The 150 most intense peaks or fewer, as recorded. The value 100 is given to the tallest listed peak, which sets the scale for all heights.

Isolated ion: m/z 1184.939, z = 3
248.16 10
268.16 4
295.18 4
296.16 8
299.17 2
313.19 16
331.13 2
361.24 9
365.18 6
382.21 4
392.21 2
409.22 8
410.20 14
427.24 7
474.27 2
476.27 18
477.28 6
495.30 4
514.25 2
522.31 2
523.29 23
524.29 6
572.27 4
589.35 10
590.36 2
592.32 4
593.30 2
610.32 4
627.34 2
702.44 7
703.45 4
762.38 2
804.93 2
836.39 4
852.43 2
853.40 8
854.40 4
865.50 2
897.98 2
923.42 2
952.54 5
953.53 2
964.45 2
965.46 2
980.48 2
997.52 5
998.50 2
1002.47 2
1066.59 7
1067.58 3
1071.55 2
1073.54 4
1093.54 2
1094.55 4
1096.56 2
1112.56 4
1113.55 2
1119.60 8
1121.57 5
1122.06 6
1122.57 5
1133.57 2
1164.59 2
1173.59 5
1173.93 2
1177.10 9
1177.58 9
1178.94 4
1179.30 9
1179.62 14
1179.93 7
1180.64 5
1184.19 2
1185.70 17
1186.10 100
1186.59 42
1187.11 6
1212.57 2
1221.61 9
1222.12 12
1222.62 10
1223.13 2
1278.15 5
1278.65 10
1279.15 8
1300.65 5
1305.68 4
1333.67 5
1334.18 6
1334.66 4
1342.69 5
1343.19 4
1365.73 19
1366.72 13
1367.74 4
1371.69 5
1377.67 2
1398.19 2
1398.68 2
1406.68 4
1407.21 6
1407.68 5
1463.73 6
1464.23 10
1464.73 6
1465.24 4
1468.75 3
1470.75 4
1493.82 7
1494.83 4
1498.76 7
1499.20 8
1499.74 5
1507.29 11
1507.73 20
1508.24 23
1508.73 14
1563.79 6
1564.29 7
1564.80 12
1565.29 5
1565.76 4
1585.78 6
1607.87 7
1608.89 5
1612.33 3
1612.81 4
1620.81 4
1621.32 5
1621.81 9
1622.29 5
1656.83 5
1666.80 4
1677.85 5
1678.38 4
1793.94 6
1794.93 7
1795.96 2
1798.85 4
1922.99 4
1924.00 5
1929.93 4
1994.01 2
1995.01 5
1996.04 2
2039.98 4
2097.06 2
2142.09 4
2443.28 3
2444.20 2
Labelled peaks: 248.16 y2, 295.18 y5 2+, 296.16 b3-NH3, 299.17 int. ALN, 313.19 b3, 331.13 int. SNE, 361.24 y3, 409.22 b4-H2O, 410.20 b4-NH3, 427.24 b4, 476.27 y4, 477.28 y4 isotope, 522.31 b5-H2O, 523.29 b5-NH3, 524.29 b5-NH3 isotope, 589.35 y5, 590.36 y5 isotope, 610.32 b6-NH3, 627.34 b6, 702.44 y6, 703.45 y6 isotope, 852.43 b8-H2O, 853.40 b8-NH3, 854.40 b8-NH3 isotope, 865.50 y7, 952.54 y8, 980.48 b9-H2O, 997.52 y17 2+, 998.50 b9, 1066.59 y9, 1067.58 y9 isotope, 1112.56 y19-H2O 2+, 1121.57 y19 2+, 1122.06 y19 2+ isotope, 1122.57 y19 2+ 2nd isotope, 1164.59 b11-H2O, 1177.10 y20-H2O 2+, 1177.58 y20-NH3 2+, 1178.94 precursor-H2O 3+, 1221.61 y21 2+, 1222.12 y21 2+ isotope, 1222.62 y21 2+ 2nd isotope, 1223.13 y21 2+ 3rd isotope, 1278.15 y22 2+, 1278.65 y22 2+ isotope, 1279.15 y22 2+ 2nd isotope, 1333.67 y23-NH3 2+, 1365.73 y12, 1398.19 y24-NH3 2+, 1398.68 y24-NH3 2+ isotope, 1463.73 y25 2+, 1464.23 y25 2+ isotope, 1464.73 y25 2+ 2nd isotope, 1465.24 y25 2+ 3rd isotope, 1493.82 y13, 1494.83 y13 isotope, 1563.79 y27 2+, 1564.29 y27 2+ isotope, 1564.80 y27 2+ 2nd isotope, 1565.29 y27 2+ 3rd isotope, 1607.87 y14, 1608.89 y14 isotope, 1612.81 b15-H2O, 1620.81 y28 2+, 1621.32 y28 2+ isotope, 1621.81 y28 2+ 2nd isotope, 1793.94 y15, 1794.93 y15 isotope, 1922.99 y16, 1924.00 y16 isotope, 1994.01 y17, 1995.01 y17 isotope, 1996.04 y17 2nd isotope
Matches:
#1 QALNLSNEQLAETFAEWNKGELNSYLIDITK - confident, 99%
Formula: C158H246N40O53
Theoretical neutral mass: 3551.7784 Da
Bond coverage: 20 of 30
Observed mass: 3551.795 Da
Residues whose order the peaks leave open: Q1-L3, L5-S6, N7-Q9, A11-E12, T13-F14, G20-L22, T30-K31

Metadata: Proteins were proteolysed with trypsin. Fragmentation: HCD; instrument: Q Exactive HF.